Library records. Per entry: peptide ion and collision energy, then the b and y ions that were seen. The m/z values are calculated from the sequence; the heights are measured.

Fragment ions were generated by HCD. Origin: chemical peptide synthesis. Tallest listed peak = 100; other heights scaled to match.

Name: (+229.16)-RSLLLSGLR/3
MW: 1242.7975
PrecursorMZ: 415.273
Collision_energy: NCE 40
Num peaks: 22
175.119 100 y1
193.639 32 b1++
237.155 28 b2++
288.203 5 y2
293.697 18 b3++
345.224 23 y3
350.239 25 b4++
386.271 7 b1
406.781 18 b5++
432.257 98 y4
450.297 22 b6++
473.303 5 b2
478.808 20 b7++
545.341 64 y5
586.387 14 b3
658.425 20 y6
699.471 14 b4
771.509 9 y7
812.556 3 b5
858.541 13 y8
899.588 2 b6
956.609 8 b7

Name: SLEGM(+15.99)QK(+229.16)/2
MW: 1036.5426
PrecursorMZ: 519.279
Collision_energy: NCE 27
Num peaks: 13
201.123 82 b2
330.166 11 b3
354.699 12 y4++
376.276 95 y1
387.187 4 b4
419.221 16 y5++
475.763 7 y6++
504.334 100 y2
534.223 3 b5
651.370 18 y3
662.281 1 b6
708.391 88 y4
837.434 38 y5

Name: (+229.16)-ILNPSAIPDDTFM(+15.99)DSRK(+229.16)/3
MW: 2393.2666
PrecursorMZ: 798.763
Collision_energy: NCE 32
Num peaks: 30
266.692 4 y2++
310.208 100 y3++
343.254 79 b1
367.722 5 y4++
376.276 15 y1
456.338 53 b2
514.773 2 y6++
565.297 55 y7++
570.381 87 b3
619.409 14 y3
622.811 32 y8++
667.434 2 b4
680.324 1 y9++
728.851 29 y10++
734.436 2 y4
754.466 8 b5
785.393 8 y11++
820.911 4 y12++
825.503 40 b6
864.427 5 y13++
881.471 26 y5
912.954 24 y14++
969.975 9 y15++
1010.006 2 b16++
1026.517 9 y16++
1129.587 1 y7
1150.667 7 b9
1244.614 1 y8
1265.694 8 b10
1456.694 5 y10

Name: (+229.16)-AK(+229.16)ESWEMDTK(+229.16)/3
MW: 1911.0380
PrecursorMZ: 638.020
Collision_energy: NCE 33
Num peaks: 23
301.207 6 b1
329.736 6 b2++
362.199 2 y4++
376.276 19 y1
394.258 40 b3++
437.774 30 b4++
477.323 75 y2
530.813 33 b5++
592.350 31 y3
595.335 100 b6++
658.465 2 b2
660.855 32 b7++
718.368 97 b8++
723.391 42 y4
768.892 8 b9++
787.508 1 b3
806.426 9 y9++
852.433 17 y5
874.540 4 b4
1038.513 7 y6
1125.545 8 y7
1189.662 2 b6
1435.729 2 b8

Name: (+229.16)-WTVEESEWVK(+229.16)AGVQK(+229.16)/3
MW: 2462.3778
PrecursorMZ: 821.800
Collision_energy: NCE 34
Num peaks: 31
376.276 87 y1
416.250 100 b1
504.334 61 y2
517.297 50 b2
544.863 70 y6++
594.397 44 y7++
603.403 19 y3
616.366 40 b3
660.424 97 y4
687.437 72 y8++
731.461 97 y5
745.408 39 b4
751.958 12 y9++
795.474 46 y10++
859.996 22 y11++
866.969 74 b10++
874.451 32 b5
902.488 40 b11++
924.517 30 y12++
930.998 20 b12++
961.483 13 b6
974.051 23 y13++
980.533 20 b13++
1024.575 50 y14++
1044.562 15 b14++
1088.719 28 y6
1090.525 38 b7
1187.788 8 y7
1276.605 10 b8
1373.867 4 y8
1375.673 10 b9

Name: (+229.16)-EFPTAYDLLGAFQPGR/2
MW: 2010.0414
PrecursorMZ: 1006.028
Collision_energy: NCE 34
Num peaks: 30
175.119 11 y1
329.193 27 y3
359.213 100 b1
457.252 5 y4
506.281 71 b2
603.334 5 b3
604.320 8 y5
675.357 6 y6
704.382 14 b4
732.379 20 y7
753.391 2 y14++
775.419 18 b5
826.925 2 y15++
845.463 12 y8
938.482 8 b6
958.547 74 y9
1053.509 47 b7
1073.574 15 y10
1166.593 14 b8
1236.637 18 y11
1279.677 10 b9
1307.674 13 y12
1336.699 7 b10
1407.736 9 b11
1408.722 15 y13
1505.775 79 y14
1554.804 6 b12
1652.843 28 y15
1682.863 5 b13
1836.937 4 b15

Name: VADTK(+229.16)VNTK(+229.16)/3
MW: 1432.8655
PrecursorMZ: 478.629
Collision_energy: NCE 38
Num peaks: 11
171.113 54 b2
286.140 19 b3
376.276 55 y1
477.323 65 y2
524.350 31 y5++
574.874 43 y6++
591.366 100 y3
632.387 74 y7++
667.906 39 y8++
690.435 47 y4
744.445 24 b5

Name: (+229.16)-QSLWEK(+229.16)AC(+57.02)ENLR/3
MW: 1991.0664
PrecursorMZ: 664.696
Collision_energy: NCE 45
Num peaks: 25
175.119 100 y1
266.148 2 y4++
288.203 16 y2
358.229 60 b1
402.246 32 y3
445.261 76 b2
531.289 7 y4
558.345 62 b3
560.311 4 y7++
615.866 21 b6++
624.832 4 y8++
651.385 12 b7++
691.319 12 y5
717.872 7 y9++
731.400 4 b8++
744.424 24 b4
762.356 23 y6
774.414 4 y10++
795.921 5 b9++
817.930 6 y11++
852.943 3 b10++
873.467 38 b5
1119.614 8 y7
1248.657 5 y8
1434.736 6 y9